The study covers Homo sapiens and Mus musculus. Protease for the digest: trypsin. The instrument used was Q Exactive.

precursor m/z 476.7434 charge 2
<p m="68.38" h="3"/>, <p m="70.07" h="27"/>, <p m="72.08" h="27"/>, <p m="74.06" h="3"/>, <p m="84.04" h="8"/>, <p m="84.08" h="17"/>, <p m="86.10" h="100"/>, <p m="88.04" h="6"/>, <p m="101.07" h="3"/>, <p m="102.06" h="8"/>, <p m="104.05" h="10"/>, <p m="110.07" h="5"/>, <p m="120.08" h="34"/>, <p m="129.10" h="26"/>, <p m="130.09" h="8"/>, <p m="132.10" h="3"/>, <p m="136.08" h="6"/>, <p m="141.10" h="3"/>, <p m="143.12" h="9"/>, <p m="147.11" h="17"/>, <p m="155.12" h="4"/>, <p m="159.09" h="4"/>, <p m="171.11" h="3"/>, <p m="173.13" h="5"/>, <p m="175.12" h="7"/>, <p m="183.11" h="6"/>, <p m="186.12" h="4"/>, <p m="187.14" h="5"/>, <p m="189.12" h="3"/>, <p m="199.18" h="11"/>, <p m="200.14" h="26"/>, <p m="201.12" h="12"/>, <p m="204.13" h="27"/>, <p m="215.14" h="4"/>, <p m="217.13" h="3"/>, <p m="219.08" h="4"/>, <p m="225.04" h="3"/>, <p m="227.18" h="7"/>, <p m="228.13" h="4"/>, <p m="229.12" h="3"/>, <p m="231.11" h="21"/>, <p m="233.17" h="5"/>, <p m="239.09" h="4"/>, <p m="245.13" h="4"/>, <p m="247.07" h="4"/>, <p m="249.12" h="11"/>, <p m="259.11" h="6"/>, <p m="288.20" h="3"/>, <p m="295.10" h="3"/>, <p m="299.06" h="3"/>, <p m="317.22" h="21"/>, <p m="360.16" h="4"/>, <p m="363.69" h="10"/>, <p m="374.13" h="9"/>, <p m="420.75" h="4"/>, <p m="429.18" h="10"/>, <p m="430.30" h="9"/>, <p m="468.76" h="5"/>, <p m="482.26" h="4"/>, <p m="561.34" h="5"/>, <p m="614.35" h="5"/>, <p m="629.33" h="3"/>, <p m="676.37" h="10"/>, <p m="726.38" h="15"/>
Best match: EFDMILGK - firm, 99%
Mods: none
Precursor mass error: -1.4 ppm
Measured neutral mass: 951.472 Da
Ion assignments: 84.04 -> immonium E-H2O, 84.08 -> immonium K-NH3, 86.10 -> immonium L/I, 88.04 -> immonium D, 102.06 -> a1, 104.05 -> immonium M, 120.08 -> immonium F, 129.10 -> y1-H2O, 130.09 -> y1-NH3, 143.12 -> LG-CO internal, 147.11 -> y1, 171.11 -> LG internal, 186.12 -> y2-H2O, 199.18 -> IL-CO internal, 204.13 -> y2, 217.13 -> MI-CO internal, 219.08 -> DM-CO internal, 227.18 -> IL internal, 245.13 -> MI internal, 247.07 -> DM internal, 249.12 -> a2, 259.11 -> b2-H2O, 317.22 -> y3, 360.16 -> DMI internal, 374.13 -> b3-H2O, 430.30 -> y4, 561.34 -> y5, 676.37 -> y6